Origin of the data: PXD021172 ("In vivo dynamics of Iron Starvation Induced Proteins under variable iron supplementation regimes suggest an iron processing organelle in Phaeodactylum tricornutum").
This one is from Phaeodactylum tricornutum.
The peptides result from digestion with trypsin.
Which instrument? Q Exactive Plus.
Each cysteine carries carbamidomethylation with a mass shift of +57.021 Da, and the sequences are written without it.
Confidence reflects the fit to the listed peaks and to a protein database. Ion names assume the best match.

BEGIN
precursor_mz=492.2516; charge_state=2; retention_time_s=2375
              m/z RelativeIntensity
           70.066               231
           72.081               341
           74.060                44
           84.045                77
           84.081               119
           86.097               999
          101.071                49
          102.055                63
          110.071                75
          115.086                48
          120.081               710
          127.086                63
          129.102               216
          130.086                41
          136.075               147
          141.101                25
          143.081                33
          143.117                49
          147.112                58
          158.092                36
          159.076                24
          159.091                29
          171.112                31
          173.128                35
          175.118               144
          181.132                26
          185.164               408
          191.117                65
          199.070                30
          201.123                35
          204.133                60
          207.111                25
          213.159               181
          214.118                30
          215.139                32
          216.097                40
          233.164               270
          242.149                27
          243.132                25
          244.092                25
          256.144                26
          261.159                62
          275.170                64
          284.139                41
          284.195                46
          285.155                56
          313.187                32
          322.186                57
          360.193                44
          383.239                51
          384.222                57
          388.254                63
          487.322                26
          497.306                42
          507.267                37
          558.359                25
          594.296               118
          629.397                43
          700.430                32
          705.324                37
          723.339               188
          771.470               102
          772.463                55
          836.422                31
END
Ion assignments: 84.045 Imm-E-18, 86.097 Imm-L/I, 102.055 Imm-E, 120.081 Imm-F, 158.092 y1-17, 175.118 y1, 215.139 LE-28 internal, 233.164 a2, 243.132 LE internal, 261.159 b2, 360.193 y4, 507.267 y5, 594.296 y6, 705.324 y7-18, 723.339 y7, 836.422 y8
Best hit: FLESFGGAR
Estimated probability: 99%
PTMs: none
Calculated monoisotopic mass: 982.4872 Da
Error: +1.4 ppm
Share of listed intensity explained: 46%
Backbone bonds with an ion: 6 of 8
Species: Phaeodactylum tricornutum
Neutral mass: 982.489 Da